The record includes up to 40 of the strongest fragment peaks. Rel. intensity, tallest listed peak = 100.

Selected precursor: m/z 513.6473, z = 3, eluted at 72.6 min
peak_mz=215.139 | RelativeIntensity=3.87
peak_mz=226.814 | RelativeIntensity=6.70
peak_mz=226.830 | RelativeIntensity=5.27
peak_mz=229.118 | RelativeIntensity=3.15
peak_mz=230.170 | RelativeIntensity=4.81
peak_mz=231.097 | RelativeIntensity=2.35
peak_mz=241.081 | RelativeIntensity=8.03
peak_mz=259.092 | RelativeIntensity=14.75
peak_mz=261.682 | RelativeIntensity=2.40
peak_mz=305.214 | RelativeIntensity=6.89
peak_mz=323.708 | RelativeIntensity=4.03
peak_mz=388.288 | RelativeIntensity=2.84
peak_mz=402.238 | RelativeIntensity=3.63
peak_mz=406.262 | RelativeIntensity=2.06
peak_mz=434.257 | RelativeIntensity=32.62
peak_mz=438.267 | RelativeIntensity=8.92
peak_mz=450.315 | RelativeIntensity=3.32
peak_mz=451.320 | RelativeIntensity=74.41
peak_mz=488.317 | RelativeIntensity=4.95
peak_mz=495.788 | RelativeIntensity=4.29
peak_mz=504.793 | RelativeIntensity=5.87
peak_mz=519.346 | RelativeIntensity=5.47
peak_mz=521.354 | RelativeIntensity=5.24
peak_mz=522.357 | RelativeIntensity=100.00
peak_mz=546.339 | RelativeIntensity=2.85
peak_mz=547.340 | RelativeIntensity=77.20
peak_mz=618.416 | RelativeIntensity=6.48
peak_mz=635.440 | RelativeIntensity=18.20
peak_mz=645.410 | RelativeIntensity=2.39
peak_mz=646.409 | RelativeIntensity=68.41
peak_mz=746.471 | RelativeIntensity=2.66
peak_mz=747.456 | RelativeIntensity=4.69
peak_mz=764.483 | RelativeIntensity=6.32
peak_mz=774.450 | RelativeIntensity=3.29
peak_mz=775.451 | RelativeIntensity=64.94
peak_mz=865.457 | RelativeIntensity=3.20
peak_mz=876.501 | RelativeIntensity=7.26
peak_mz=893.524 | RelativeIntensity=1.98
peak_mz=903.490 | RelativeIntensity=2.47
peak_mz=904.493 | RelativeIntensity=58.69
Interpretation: (+304.21)-ELVEELAK(+304.21) (prob. 99%)
Modified residues: a TMTpro tag on the N-terminus and a TMTpro tag on K8
Bond coverage: 7 of 7
From protein: Chaperone protein DnaJ (dnaJ, Q6MGQ2)
Protein positions: 305-312
Order taken from the database: none
Matched peaks:
522.357  y2
547.340  b2
451.320  y1
646.409  b3
775.451  b4
904.493  b5
434.257  b1
635.440  y3
259.092  int(EE)
241.081  int(EE-H2O)
876.501  y5-NH3
305.214  cleaved tag
618.416  a3
764.483  y4
519.346  a2
747.456  y4-NH3
229.118  int(VE)
746.471  y4-H2O
261.682  y2++
231.097  int(EE-CO)
406.262  a1
893.524  y5

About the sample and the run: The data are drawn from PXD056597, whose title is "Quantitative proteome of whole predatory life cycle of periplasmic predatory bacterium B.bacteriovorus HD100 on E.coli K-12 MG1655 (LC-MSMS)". Species: Bdellovibrio bacteriovorus HD100. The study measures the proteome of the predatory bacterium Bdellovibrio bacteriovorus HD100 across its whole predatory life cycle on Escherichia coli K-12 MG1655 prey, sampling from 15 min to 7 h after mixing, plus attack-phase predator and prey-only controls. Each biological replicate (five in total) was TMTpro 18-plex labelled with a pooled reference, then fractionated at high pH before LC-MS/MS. Conditions of this sample: strain: HD100 and K-12 MG1655; material: cell pellet; genotype: wild type; medium: Ca/HEPES buffer. For digestion, trypsin was used. These spectra were measured on Orbitrap Fusion Lumos.